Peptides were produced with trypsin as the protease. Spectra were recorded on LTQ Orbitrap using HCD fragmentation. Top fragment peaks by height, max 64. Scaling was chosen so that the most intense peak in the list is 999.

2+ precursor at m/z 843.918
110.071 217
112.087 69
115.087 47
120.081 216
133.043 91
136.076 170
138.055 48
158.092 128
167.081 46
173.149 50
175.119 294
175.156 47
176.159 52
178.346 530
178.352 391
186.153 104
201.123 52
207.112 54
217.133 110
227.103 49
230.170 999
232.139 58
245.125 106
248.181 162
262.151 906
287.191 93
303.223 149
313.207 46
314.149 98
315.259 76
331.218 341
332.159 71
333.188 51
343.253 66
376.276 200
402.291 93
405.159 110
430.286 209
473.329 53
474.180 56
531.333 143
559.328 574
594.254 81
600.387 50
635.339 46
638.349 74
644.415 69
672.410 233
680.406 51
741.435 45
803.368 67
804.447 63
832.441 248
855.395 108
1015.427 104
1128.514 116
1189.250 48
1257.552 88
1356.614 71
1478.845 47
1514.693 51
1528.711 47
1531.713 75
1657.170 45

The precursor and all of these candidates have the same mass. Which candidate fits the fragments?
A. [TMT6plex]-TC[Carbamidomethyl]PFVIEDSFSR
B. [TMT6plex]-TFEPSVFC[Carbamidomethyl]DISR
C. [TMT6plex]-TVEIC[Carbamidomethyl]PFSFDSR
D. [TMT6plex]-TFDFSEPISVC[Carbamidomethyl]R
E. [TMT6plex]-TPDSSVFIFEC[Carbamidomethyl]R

C
b and y ions with a match: 4 for A, 4 for B, 12 for C, 3 for D and 3 for E.

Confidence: very strong
Annotated peaks:
175.12: y1
262.15: y2
855.40: y7
1015.43: y8
1128.51: y9
1257.55: y10
1356.61: y11
331.22: b1
430.29: b2
559.33: b3
672.41: b4
832.44: b5
158.09: y1-17
245.13: y2-17
594.25: y5-17
303.22: a1
402.29: a2
531.33: a3
644.42: a4
804.45: a5
314.15: int PFS-18
332.16: int PFS
405.16: int C[Carbamidomethyl]PF
112.09: imm(R-17)
120.08: imm(F)
133.04: imm(C(cam))
230.17: intact tag